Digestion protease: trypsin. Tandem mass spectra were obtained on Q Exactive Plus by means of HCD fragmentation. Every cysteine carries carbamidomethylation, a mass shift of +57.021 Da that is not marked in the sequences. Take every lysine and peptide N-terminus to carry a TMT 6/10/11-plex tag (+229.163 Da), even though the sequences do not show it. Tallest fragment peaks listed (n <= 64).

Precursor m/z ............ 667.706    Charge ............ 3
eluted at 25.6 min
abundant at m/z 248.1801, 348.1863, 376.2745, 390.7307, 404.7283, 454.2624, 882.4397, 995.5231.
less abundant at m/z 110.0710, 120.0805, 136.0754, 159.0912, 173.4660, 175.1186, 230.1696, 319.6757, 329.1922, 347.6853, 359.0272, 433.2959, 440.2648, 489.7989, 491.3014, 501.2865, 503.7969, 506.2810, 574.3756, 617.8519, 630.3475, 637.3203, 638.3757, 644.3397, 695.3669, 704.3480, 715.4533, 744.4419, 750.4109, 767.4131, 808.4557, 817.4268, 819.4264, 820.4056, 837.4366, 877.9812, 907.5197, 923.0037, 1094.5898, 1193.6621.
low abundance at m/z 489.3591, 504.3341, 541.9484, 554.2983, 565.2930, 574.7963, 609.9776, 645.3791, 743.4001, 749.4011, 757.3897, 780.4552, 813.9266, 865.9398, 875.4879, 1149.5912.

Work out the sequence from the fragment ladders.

For the precursor at m/z 667.706 in charge state 3+, the neutral mass is 2000.096 Da.

The y ladder begins at 19.018 (water plus a proton) and is read from the C-terminus:
y1 376.2745: +357.2567 = K(+229.16)
y2 491.3014: +115.0269 = D
y3 638.3757: +147.0743 = F
y4 767.4131: +129.0374 = E
y5 882.4397: +115.0266 = D
y6 995.5231: +113.0834 = L/I
y7 1094.5898: +99.0667 = V
y8 1193.6621: +99.0723 = V
MH+ minus the last y ion: 807.44 = a gap, not read here

b ladder from the N-terminus, baseline proton = 1.007:
b 501.2865: +500.2792 = possibly D + R, after taking off the terminal +229.16
b 695.3669: +194.0804 = possibly G + H
b 808.4557: +113.0888 = L/I
b 907.5197: +99.0640 = V

Sequence with mass gaps: (500.2792 Da)(194.0804 Da)LVVLDEFDK. L = Leu or Ile.

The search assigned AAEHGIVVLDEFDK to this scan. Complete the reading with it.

(tmt)-AAE weighs 500.280, for the gap of 500.2792.
HG weighs 194.080, for the gap of 194.0804.
Whole peptide: calculated 2000.098 Da, measured 2000.096.

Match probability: 0.99
Peak labels:
376.2745 y1
491.3014 y2
638.3757 y3
767.4131 y4
882.4397 y5
995.5231 y6
1094.5898 y7
1193.6621 y8
501.2865 b3
319.6757 b4++
695.3669 b5
348.1863 b5++
808.4557 b6
404.7283 b6++
907.5197 b7
454.2624 b7++
503.7969 b8++
617.8519 b10++
749.4011 y4-H2O
780.4552 a6
110.0710 immonium H
120.0805 immonium F
230.1696 intact tag